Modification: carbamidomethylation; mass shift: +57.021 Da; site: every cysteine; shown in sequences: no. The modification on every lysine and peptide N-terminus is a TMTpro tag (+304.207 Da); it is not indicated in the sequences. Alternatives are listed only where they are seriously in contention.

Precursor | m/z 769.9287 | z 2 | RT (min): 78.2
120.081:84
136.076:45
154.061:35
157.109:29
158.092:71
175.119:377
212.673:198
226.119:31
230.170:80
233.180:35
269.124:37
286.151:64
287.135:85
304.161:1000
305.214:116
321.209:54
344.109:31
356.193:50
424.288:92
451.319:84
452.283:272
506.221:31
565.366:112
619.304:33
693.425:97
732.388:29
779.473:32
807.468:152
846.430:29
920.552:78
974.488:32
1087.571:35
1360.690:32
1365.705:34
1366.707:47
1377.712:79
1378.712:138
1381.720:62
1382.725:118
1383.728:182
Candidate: FLQNLLSDER (0.99)
Formula: C62[13C]7H112N16[15N]2O21
Calculated monoisotopic mass: 1537.8425 Da
Precursor error: +0.2 ppm
Share of listed intensity explained: 69%
Backbone bonds with an ion: 8 of 9
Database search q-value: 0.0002
Protein: Sorting nexin 25 (Snx25, A0A8I5ZS17)
Residues: 747-756
Residues the ladder does not order: S7-D8
Peaks accounted for: 304.161 y2; 175.119 y1; 452.283 b1; 807.468 b4; 305.214 intact tag; 565.366 b2; 693.425 b3; 424.288 a1; 287.135 y2-NH3; 120.081 imm. F; 920.552 b5; 158.092 y1-NH3; 286.151 y2-H2O; 356.193 int LQN; 1087.571 y9; 619.304 y5; 779.473 a4; 974.488 y8; 506.221 y4; 157.109 y1-H2O; 846.430 y7; 732.388 y6

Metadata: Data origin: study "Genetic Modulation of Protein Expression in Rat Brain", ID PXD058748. Source organism: Rattus norvegicus. Recorded for this sample: material: whole brain. Proteins were proteolysed with trypsin. Instrument = Orbitrap Fusion; fragmentation = HCD.